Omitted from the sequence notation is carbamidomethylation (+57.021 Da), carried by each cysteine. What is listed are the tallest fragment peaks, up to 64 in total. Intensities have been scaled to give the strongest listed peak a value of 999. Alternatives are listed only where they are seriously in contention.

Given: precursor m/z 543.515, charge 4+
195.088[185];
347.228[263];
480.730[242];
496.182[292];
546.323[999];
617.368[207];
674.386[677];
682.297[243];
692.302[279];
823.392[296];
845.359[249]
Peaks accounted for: y3 (347.228), y5 (546.323), y6 (617.368), y7 (674.386), b2 (195.088), b5 (496.182), b8 (823.392), b9(2+) (480.730), b7-H2O (692.302)
Sequence: HGEGDLTLHYTDGTGAAQSLK (probable, 90%)
Modifications: none; Formula: C92H143N27O34

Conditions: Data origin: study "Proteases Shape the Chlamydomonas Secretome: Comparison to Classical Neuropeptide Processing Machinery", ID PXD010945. Derived from Chlamydomonas reinhardtii. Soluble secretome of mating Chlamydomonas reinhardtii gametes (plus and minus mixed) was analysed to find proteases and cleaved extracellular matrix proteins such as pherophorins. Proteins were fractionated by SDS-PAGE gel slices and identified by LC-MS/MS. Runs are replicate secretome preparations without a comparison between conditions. Soluble mating secretome separated by SDS-PAGE, gel slices in-gel digested with trypsin; nanoUPLC C18 reversed-phase, 3-35% acetonitrile gradient, Orbitrap Fusion DDA; Mascot search. The sample: material: soluble secretome of mating gametes; extract: SDS-PAGE gel slice, tryptic digest. Digestion was done with trypsin. The experiment used Orbitrap Fusion as its mass spectrometer.